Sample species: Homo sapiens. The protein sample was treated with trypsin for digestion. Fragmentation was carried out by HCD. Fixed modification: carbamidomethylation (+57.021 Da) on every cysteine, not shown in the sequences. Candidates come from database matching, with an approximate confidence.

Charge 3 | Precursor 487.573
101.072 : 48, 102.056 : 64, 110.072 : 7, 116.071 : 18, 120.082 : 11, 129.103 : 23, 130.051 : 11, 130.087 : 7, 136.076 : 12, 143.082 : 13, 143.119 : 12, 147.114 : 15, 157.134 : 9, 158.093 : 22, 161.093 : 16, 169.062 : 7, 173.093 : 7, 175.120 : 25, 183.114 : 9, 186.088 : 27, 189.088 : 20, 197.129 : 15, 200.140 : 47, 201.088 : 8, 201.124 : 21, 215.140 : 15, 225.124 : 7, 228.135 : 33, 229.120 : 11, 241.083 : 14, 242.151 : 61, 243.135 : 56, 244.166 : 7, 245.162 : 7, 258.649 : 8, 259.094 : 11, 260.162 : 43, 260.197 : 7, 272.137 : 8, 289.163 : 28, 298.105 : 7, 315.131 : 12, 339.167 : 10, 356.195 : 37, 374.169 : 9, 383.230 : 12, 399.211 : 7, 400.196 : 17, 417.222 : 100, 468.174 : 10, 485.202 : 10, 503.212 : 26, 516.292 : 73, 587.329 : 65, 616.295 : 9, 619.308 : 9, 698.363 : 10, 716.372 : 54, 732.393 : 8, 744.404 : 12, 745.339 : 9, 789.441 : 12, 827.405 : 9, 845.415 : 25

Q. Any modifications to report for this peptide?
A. Nope.

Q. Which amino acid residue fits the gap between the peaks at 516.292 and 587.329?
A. The residue mass of alanine (A) is 71.037, which matches the gap of 71.037.

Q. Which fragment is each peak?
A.
y1 +R 175.120
y2 +N 289.163
y3 +Q 417.222
y4 +V 516.292
y4^2 258.649
y5 +A 587.329
y6 +E 716.372
y7 +E 845.415
b2 +ST 189.088
b4 +GQ 374.169
b5 +E 503.212
b6 +L 616.295
b7 +E 745.339
y1-NH3 158.093
y2-NH3 272.137
y3-H2O 399.211
y3-NH3 400.196
y6-H2O 698.363
y7-H2O 827.405
b5-H2O 485.202
a2 161.093
int EA-CO 173.093
int GQ 186.088
int VQ-CO 200.140
int EA 201.088
int EL-CO 215.140
int EL-H2O 225.124
int VQ 228.135
int EE-H2O 241.083
int EL 243.135
int EE 259.094
int GQE 315.131
imm(Q) 101.072
imm(E) 102.056

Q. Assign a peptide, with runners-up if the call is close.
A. STGQELEEAVQNR
Reliability: 99%
Runners-up: none found

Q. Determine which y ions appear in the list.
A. y1, y2, y3, y4, y5, y6 and y7.

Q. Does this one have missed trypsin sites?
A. None present.

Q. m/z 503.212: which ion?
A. The identity of the m/z 503.212 peak is b5: the first 5 residues (STGQE), charge 1+.